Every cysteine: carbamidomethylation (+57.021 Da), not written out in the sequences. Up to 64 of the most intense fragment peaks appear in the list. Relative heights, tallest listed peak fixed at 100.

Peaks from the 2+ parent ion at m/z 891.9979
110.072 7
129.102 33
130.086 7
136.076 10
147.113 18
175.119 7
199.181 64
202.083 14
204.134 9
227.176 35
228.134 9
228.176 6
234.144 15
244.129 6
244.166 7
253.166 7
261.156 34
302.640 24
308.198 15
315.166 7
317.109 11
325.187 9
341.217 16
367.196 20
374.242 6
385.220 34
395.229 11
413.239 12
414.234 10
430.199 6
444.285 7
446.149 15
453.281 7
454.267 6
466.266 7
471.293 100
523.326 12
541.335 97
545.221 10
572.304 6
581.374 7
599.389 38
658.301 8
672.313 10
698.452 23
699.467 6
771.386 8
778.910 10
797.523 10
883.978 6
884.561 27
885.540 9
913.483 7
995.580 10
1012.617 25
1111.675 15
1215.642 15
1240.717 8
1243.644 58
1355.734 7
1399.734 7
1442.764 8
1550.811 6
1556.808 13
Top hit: IINSDEVQSVVKPINK
Estimated probability: 45%
Close rivals: LINSDEVQSVVKPINK, 45%
Precursor neutral mass: 1781.981 Da
Matched peaks (top candidate):
y1-H2O: 129.102
y1-NH3: 130.086
y1: 147.113
a2: 199.181
NS internal: 202.083
b2: 227.176
IN internal: 228.134
b2 isotope: 228.176
y2-NH3: 244.129
y2: 261.156
INS internal: 315.166
NSD internal: 317.109
PIN internal: 325.187
b3: 341.217
y3: 374.242
VQSV internal: 414.234
NSDE internal: 446.149
y4-H2O: 453.281
y4-NH3: 454.267
y4: 471.293
y5: 599.389
b6: 672.313
y6: 698.452
b7: 771.386
y14 2+: 778.910
y7: 797.523
y8: 884.561
y9-NH3: 995.580
y9: 1012.617
y10: 1111.675
y11: 1240.717
y12: 1355.734
y13: 1442.764
y14: 1556.808

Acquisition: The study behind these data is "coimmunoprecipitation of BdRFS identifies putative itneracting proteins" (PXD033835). The sample analysed here came from Brachypodium distachyon. Conditions of this sample: material: leaf; health: healthy; extract: co-immunoprecipitation eluate, in-gel trypsin digest. Enzyme used for proteolysis: trypsin. The mass spectrometer used was Q Exactive HF, with HCD as the fragmentation method.